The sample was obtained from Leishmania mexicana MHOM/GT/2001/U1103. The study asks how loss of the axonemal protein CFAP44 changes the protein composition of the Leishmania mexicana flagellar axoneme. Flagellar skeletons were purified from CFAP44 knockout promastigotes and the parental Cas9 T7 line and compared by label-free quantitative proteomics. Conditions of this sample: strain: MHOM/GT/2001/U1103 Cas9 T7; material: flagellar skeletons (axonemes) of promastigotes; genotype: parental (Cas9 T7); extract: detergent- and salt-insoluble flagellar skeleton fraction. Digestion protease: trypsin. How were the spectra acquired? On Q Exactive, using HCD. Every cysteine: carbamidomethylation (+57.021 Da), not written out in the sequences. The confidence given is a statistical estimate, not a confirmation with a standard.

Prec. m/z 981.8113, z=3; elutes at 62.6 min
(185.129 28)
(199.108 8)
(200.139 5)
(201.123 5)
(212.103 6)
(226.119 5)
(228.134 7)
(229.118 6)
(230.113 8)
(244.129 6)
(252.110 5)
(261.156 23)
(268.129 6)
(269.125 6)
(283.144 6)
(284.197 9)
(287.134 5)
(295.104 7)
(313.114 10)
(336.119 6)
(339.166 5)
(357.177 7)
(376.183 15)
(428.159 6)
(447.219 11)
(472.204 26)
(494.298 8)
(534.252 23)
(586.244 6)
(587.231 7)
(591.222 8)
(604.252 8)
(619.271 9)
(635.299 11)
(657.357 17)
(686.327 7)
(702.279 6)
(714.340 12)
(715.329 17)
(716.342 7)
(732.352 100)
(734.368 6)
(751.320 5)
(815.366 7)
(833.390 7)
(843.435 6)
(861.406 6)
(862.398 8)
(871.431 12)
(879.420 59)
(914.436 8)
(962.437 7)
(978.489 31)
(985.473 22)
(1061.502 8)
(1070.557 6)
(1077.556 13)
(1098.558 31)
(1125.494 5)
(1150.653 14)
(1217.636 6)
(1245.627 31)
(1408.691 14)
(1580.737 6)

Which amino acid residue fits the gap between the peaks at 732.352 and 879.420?
Difference 147.068, in line with phenylalanine (F) (residue mass 147.068).

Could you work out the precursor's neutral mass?
2942.412 Da; that is (m/z − 1.00728) times 3.

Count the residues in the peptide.
Residue count: 27.

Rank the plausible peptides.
{"ALVEGTYHNLFYGDGTQVVFPTSADNK": 0.99}

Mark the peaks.
261.156,y2 +NK
376.183,y3 +D
447.219,y4 +A
534.252,y5 +S
635.299,y6 +T
732.352,y7 +P
879.420,y8 +F
978.489,y9 +V
1077.556,y10 +V
185.129,b2 +AL
284.197,b3 +V
734.368,b7
871.431,b8 +H
985.473,b9 +N
1098.558,b10 +L
1245.627,b11 +F
1408.691,b12 +Y
1580.737,b14 +GD
244.129,y2-NH3
714.340,y7-H2O
715.329,y7-NH3
861.406,y8-H2O
862.398,y8-NH3
914.436,y17-H2O²⁺
843.435,a8
1070.557,a10
1217.636,a11
199.108,internal PT
200.139,internal NL-CO
201.123,internal VE-CO
212.103,internal TQ-H2O
228.134,internal NL
229.118,internal VE
230.113,internal TQ
252.110,internal HN
269.125,internal GTQ-H2O
287.134,internal GTQ
336.119,internal YGD
357.177,internal PTSA
472.204,internal PTSAD
586.244,internal PTSADN

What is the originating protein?
Uncharacterized protein (LMXM_25_0715, E9AXE9), residues 183 to 209.

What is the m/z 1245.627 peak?
The annotation at m/z 1245.627 is b11, which stands for the first 11 residues (ALVEGTYHNLF), charge 1+.